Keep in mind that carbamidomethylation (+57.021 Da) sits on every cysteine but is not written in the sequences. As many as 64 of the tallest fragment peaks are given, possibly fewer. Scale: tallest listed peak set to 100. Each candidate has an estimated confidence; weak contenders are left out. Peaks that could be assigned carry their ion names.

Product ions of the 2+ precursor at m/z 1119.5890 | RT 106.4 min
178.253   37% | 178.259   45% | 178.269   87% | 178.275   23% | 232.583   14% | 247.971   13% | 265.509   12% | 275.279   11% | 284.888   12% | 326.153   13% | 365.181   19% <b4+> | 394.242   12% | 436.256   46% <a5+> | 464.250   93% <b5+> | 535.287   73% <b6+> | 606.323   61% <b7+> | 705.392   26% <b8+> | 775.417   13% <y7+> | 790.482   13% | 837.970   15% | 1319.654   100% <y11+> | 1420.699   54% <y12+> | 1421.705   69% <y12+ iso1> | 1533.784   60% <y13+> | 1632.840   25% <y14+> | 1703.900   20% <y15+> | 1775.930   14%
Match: [Gln->pyro-Glu]-QPVGVAAVITPWNFPSAMITR (fairly confident)
Calculated monoisotopic mass: 2237.1667 Da; Precursor mass error: -1.5 ppm; Protein: Succinate-semialdehyde dehydrogenase (ALDH5A1, A0A096NLC1); Location: 193-213; Precursor neutral mass: 2237.163 Da; Stretches of unproven order: Q1-G4, P11-F14, P15-R21

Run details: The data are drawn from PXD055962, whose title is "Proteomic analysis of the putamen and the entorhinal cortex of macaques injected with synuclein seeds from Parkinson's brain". Conditions of this sample: organism: Papio (baboon). The proteins underwent trypsin digestion. Spectra were acquired by HCD fragmentation; the instrument was Orbitrap Fusion Lumos.